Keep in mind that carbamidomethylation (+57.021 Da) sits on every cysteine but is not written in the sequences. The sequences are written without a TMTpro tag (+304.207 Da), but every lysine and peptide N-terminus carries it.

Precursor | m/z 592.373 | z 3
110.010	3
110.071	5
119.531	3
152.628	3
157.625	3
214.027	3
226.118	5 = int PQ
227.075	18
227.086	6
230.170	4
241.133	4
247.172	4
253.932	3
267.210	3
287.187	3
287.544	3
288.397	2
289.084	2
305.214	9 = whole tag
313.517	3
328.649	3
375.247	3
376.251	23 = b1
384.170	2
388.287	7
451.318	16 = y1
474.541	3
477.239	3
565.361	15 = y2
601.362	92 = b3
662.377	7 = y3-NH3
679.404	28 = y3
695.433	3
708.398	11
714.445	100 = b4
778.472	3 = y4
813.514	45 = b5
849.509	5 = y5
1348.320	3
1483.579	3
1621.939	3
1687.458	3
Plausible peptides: {"APQIVLAVNNK": "secure"}
Chemical formula: C68[13C]14H141N17[15N]4O21; Theoretical neutral mass: 1774.0962 Da; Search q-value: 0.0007; Neutral mass: 1774.097 Da; Residues the ladder does not order: P2-Q3

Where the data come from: Digestion: trypsin. Acquired on Orbitrap Exploris 480. Fragments with a clear isotope pattern were recalculated as singly charged ions.